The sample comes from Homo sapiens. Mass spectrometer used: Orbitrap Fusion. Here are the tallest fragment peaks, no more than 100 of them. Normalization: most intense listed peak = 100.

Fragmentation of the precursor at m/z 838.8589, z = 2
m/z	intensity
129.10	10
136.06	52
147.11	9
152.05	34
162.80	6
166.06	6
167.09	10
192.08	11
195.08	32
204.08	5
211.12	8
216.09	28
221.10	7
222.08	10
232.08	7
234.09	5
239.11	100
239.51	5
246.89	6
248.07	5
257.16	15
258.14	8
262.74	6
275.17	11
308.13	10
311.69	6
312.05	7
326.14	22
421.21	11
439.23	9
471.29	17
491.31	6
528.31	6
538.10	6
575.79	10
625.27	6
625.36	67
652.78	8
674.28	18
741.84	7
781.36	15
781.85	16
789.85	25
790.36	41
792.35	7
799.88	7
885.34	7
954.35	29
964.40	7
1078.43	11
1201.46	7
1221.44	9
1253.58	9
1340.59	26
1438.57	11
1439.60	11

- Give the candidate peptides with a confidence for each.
  THSLC[+57.0215]NGDS[+79.9663]PGPVQK, probability 99%

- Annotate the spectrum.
  147.11 (y1), 275.17 (y2), 471.29 (y4), 528.31 (y5), 625.36 (y6), 792.35 (y7), 964.40 (y9), 1078.43 (y10), 1438.57 (y13), 239.11 (b2), 326.14 (b3), 439.23 (b4), 885.34 (b8), 129.10 (y1-18), 257.16 (y2-18), 258.14 (y2-17), 1221.44 (y11-17), 1253.58 (y12-98), 1340.59 (y13-98), 221.10 (b2-18), 308.13 (b3-18), 421.21 (b4-18), 954.35 (b9-98), 652.78 (b13-98^2), 211.12 (a2), 789.85 (prec-98^2), 790.36 (prec-98^2 M+1)

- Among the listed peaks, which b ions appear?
  b2, b3, b4 and b8.